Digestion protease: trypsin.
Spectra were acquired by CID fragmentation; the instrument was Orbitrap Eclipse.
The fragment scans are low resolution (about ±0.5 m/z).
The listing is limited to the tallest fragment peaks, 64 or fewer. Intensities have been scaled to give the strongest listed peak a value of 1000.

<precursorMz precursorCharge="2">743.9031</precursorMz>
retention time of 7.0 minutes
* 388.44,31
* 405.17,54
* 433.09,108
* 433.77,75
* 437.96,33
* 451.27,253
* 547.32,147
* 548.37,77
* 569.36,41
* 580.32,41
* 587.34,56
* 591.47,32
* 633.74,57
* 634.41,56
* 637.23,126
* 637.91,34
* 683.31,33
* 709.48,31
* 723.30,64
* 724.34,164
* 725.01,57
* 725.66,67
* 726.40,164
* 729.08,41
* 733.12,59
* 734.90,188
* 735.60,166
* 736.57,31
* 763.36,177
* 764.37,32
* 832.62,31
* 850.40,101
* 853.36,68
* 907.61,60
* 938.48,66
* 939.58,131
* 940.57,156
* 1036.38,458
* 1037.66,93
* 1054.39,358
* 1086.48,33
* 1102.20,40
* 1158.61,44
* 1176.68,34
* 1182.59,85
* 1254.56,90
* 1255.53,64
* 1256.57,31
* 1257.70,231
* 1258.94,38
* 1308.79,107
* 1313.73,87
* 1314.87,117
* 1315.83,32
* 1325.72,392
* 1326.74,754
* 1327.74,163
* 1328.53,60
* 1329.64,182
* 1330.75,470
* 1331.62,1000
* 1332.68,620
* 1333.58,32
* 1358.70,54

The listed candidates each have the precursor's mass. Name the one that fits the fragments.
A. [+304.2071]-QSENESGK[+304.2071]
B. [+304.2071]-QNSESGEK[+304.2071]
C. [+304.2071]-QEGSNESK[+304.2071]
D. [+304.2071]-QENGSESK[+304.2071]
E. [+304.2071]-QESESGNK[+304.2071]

Option B. Matched b and y ions: 6 for A, 14 for B, 4 for C, 5 for D and 5 for E.

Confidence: 0.99
Fragment annotation: y1+ at 451.27 | y2+ at 580.32 | y3+ at 637.23 | y4+ at 724.34 | y5+ at 853.36 | y6+ at 940.57 | y7+ at 1054.39 | b1+ at 433.09 | b2+ at 547.32 | b3+ at 634.41 | b4+ at 763.36 | b5+ at 850.40 | b7+ at 1036.38 | a1+ at 405.17 | precursor-H2O++ at 734.90 | b4+ 13C at 764.37